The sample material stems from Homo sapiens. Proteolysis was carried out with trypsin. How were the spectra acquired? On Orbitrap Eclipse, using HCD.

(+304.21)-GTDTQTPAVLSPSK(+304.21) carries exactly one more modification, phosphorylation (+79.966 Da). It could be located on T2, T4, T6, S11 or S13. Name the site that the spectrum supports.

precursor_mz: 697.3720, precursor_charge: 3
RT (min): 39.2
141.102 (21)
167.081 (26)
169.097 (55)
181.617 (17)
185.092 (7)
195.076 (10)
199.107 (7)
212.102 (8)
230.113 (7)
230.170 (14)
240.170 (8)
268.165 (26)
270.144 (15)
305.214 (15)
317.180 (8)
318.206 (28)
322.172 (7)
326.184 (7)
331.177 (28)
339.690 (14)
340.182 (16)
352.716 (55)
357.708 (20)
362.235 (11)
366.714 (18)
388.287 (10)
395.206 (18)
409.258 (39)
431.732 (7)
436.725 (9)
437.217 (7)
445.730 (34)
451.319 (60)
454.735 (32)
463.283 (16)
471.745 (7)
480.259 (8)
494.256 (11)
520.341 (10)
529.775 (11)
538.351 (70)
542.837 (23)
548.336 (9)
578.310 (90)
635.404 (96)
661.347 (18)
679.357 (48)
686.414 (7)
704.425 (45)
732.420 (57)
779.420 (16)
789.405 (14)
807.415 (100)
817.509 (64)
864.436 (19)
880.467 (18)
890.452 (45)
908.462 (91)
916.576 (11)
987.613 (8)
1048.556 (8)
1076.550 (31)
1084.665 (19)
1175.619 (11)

S11 is the site: (+304.21)-GTDTQTPAVLS(+79.97)PSK(+304.21). The observation of y3^2 at 318.206, y2 at 538.351 and y3 at 635.404 is consistent with S11 and inconsistent with S13. Placement on S11 fits b6 at 908.462, b8 at 1076.550 and b9 at 1175.619; placement on T6 does not. Checked against b4 at 679.357, b5 at 807.415 and b6 at 908.462: S11 fits, no fit for T4.

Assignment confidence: 99%
Explained peaks: y1 at 451.319 | y2 at 538.351 | y3 at 635.404 | y3^2 at 318.206 | b1 at 362.235 | b2 at 463.283 | b3 at 578.310 | b4 at 679.357 | b5 at 807.415 | b6 at 908.462 | b8 at 1076.550 | b9 at 1175.619 | y2-18 at 520.341 | y4-98 at 704.425 | y4-98^2 at 352.716 | y5-98 at 817.509 | y5-98^2 at 409.258 | y6-98 at 916.576 | y7-98 at 987.613 | y8-98 at 1084.665 | y8-98^2 at 542.837 | b4-18 at 661.347 | b5-18 at 789.405 | b6-18 at 890.452 | a5 at 779.420 | a6 at 880.467 | a8 at 1048.556 | int. PA-28 at 141.102 | int. PS-18 at 167.081 | int. PA at 169.097 | int. PS at 185.092 | int. TP at 199.107 | int. TQ-18 at 212.102 | int. TQ at 230.113 | int. PAV at 268.165 | int. TPA at 270.144 | intact tag at 305.214